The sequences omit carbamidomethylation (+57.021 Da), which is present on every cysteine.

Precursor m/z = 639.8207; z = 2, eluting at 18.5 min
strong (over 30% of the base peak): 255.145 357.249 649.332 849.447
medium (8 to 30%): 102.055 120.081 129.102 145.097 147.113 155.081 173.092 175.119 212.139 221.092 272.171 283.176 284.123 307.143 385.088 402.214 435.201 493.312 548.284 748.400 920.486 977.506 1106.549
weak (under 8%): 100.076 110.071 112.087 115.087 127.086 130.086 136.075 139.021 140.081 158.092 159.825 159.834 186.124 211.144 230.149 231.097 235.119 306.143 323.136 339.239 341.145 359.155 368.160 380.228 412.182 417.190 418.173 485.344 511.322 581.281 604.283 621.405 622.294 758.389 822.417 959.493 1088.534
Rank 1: ATEGATVTLQCK
Confidence: confident, 99%
Close rivals: none in contention
Mods: only the fixed ones; Chemical formula: C52H91N15O20S; Calculated monoisotopic mass: 1277.6286 Da; Precursor mass error: -1.3 ppm; Matched intensity: 42%; Measured neutral mass: 1277.627 Da
Labelled peaks:
102.055: E immonium
129.102: y1-H2O
130.086: y1-NH3
145.097: a2
147.113: y1
155.081: b2-H2O
173.092: b2
284.123: b3-H2O
307.143: y2
341.145: b4-H2O
359.155: b4
412.182: b5-H2O
417.190: y3-H2O
418.173: y3-NH3
435.201: y3
548.284: y4
649.332: y5
748.400: y6
849.447: y7
920.486: y8
959.493: y9-H2O
977.506: y9
1088.534: y10-H2O
1106.549: y10

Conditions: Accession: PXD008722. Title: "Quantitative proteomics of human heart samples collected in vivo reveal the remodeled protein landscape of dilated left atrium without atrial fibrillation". The sample is from Homo sapiens. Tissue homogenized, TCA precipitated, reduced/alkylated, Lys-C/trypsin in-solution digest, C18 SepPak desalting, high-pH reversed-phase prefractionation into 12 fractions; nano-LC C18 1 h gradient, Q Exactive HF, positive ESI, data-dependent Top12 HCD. Sample conditions: material: right atrium biopsy; clinical group: mitral valve regurgitation; fraction: 8. Proteolysis was carried out with trypsin. Acquired with HCD fragmentation.